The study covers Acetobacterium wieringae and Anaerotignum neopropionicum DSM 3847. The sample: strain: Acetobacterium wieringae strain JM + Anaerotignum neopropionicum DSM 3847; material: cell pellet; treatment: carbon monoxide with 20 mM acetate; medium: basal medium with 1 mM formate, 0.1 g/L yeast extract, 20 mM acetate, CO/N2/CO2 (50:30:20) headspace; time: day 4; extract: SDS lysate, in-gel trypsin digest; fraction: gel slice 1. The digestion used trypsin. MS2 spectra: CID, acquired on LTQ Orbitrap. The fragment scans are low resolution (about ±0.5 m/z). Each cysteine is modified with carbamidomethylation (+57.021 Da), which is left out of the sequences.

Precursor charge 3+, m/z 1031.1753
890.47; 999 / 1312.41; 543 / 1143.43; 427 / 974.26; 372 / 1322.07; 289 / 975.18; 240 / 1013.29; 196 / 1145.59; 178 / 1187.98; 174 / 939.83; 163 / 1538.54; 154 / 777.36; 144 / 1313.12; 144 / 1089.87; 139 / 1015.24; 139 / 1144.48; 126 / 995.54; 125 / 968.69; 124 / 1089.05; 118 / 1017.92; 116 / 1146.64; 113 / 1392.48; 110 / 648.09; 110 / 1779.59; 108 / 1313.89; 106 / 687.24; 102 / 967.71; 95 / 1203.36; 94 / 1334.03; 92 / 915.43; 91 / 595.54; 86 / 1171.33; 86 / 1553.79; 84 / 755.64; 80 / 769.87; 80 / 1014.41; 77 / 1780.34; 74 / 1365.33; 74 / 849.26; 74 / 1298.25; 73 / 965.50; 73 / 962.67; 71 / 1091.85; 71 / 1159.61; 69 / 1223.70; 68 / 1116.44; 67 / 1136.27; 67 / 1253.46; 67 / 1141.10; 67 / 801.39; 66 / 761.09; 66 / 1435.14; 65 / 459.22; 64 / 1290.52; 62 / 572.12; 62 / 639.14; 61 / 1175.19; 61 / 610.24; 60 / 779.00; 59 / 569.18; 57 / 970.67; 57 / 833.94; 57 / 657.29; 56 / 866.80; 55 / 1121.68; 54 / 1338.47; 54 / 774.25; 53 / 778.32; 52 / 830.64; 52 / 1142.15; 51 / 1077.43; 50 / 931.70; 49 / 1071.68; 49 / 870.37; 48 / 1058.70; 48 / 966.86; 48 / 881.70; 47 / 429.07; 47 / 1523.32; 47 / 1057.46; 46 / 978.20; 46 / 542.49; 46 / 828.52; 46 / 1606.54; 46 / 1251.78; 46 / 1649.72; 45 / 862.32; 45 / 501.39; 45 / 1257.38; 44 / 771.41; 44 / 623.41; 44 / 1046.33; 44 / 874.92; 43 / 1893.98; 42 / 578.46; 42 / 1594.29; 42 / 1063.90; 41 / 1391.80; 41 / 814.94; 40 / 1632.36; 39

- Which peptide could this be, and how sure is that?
  STSSSPVKPVSSPAPEPSIILDDLDM(+15.99)DKY
Certainty: high
Close rivals: none in contention

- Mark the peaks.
  687.24  y5
915.43  y7 +DL
1143.43  y9 +LD
1553.79  y13
777.36  y13++
1779.59  y15 +PE
890.47  y15++
974.26  y17++ +PA
1017.92  y18++ +S
1159.61  y21++ +PVS
1322.07  y24++ +PVK
1365.33  y25++ +S
968.69  y27+++ +SS
774.25  b8
1057.46  b11 +PVS
1312.41  b14 +SPA
1538.54  b16 +PE
769.87  b16++
1089.05  b22++
1203.36  b24++ +DL
1334.03  b26++ +DM(+15.99)
1013.29  y8-NH3
648.09  b14-H2O++ or b14-NH3++
1313.12  y24-NH3++ or y24-H2O++
1014.41  y8-NH3 isotope

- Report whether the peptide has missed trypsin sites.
  1 found, after K28.